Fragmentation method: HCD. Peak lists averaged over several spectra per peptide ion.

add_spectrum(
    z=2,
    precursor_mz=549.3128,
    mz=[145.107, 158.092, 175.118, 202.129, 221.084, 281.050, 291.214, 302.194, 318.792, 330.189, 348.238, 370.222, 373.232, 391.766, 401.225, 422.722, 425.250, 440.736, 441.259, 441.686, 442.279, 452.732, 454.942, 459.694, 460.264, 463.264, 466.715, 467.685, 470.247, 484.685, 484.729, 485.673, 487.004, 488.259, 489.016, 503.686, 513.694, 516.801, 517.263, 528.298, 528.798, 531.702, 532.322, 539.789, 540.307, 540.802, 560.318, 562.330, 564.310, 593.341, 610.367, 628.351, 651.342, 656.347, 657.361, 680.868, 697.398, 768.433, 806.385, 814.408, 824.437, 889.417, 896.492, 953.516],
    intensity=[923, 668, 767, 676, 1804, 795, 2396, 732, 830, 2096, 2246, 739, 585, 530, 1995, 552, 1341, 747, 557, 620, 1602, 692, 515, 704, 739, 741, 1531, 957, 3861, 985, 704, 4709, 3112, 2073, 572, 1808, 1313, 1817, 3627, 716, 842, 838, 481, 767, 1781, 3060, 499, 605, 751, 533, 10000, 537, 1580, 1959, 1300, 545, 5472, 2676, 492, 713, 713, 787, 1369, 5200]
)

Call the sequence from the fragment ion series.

A precursor at m/z 549.3128 with charge 2+ means a neutral mass of 1096.611 Da.

For the y series, read from the C-terminus and start from water plus a proton (19.018):
y1 175.118: +156.100 = R
y 442.279: +267.161 = a gap of unknown composition
y 610.367: +168.088 = a mass that would fit A + P
y 697.398: +87.031 = S
y 768.433: +71.035 = A
y 896.492: +128.059 = Q
What is left from the last y ion to MH+: 201.13 = G with the terminal +144.10

The b series goes from the N-terminus, and its starting value is a proton (1.007):
b1 202.129: +201.122 = G with the terminal +144.10
b2 330.189: +128.060 = Q
b3 401.225: +71.036 = A
b4 488.259: +87.034 = S
b6 656.347: +168.088 = a mass that would fit A + P
b8 824.437: +168.090 = a mass that would fit A + P
Delta mass, final b ion to full peptide (MH+ minus water): 255.17 = a mass that would fit R + V

The complement of y 175.118 lies 99.07 from b 824.437: V

So far the sequence reads (itraq4)-GQAS<168.088><168.090>VR, with masses in place of the unread parts.

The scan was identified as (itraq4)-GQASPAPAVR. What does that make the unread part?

PA accounts for the 168.088 gap (calc. 168.090).
PA accounts for the 168.090 gap (calc. 168.090).
The peptide's calculated mass is 1096.611 Da.

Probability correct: 99%
Peak annotations: y6 = 610.367, y7 = 697.398, b4-18 = 470.247, parent-17^2 = 540.802, y8 = 768.433, b2 = 330.189, b4 = 488.259, b3 = 401.225, b6 = 656.347, parent-18^2 = 540.307, y4 = 442.279, y9 = 896.492, y4-17 = 425.250, b6 iso1 = 657.361, cleaved tag = 145.107, y1 = 175.118, a4 = 460.264, a2 = 302.194, b8 = 824.437, b1 = 202.129, y1-17 = 158.092, a3 = 373.232, a6 = 628.351, y6-17 = 593.341